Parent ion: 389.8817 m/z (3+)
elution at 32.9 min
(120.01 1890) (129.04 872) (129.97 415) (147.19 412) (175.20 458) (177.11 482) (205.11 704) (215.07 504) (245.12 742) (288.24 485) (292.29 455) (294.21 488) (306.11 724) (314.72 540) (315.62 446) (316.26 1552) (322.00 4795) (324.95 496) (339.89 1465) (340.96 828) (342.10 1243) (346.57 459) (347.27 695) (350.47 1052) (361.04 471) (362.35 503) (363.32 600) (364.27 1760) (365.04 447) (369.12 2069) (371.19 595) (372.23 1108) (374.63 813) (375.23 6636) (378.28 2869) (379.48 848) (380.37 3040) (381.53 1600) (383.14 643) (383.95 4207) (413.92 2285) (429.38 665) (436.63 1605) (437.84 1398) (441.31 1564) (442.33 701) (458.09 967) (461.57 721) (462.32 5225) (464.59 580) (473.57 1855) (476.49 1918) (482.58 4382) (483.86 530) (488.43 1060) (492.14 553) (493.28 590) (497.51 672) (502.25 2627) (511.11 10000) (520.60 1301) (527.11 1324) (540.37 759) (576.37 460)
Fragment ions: 147.19 = y1; 294.21 = y2; 441.31 = y3; 540.37 = y4; 363.32 = y5(2+); 413.92 = y6(2+); 482.58 = y7(2+); 322.00 = y7(3+); 205.11 = b2; 342.10 = b3; 364.27 = b6(2+); 129.04 = y1-18; 177.11 = a2; 511.11 = y8(2+) or b8(2+); 383.95 = p-18(3+); 120.01 = immonium F
Candidates:
1) FGHTK(cam)VFFK	strong
Formula: C58H82N14O12; Matched intensity: 39%; Bonds covered: 7 of 8

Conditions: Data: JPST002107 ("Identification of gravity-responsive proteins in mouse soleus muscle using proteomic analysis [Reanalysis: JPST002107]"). Species sampled: Mus musculus. The sample: strain: C57BL/6J; material: soleus muscle; treatment: hypergravity. Protease: trypsin. Note that the instrument was LTQ Orbitrap Elite. Fragment masses are of low resolution, good to about 0.5 m/z.